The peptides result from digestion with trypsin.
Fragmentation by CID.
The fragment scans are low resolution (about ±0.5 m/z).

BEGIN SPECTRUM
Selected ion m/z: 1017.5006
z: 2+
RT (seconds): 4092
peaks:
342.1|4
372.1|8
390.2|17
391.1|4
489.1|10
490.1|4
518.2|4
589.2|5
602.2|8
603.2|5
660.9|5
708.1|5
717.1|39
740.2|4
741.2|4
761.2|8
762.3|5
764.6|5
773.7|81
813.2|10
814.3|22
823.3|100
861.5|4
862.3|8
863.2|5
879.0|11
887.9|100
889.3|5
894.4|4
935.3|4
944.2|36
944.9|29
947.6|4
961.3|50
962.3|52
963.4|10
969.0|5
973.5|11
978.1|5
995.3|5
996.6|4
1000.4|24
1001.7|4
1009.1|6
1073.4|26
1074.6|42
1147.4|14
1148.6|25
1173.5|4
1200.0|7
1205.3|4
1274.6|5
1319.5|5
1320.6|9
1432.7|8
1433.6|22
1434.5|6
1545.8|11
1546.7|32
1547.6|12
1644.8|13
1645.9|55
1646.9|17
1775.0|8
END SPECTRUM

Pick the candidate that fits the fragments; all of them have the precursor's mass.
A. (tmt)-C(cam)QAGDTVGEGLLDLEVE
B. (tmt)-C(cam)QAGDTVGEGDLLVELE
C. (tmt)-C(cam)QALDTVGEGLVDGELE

Pick B, (tmt)-C(cam)QAGDTVGEGDLLVELE.

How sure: confident
Peaks accounted for:
mz,ion
372.1,y3-H2O
390.2,y3 or b1
489.1,y4
490.1,y4 13C
518.2,b2
589.2,b3
602.2,y5
761.2,b5
862.3,b6
863.2,b6 13C
961.3,b7
1000.4,b8-H2O
1073.4,y10
1147.4,b9
1319.5,b11
1432.7,b12
1545.8,b13
1644.8,y16 or b14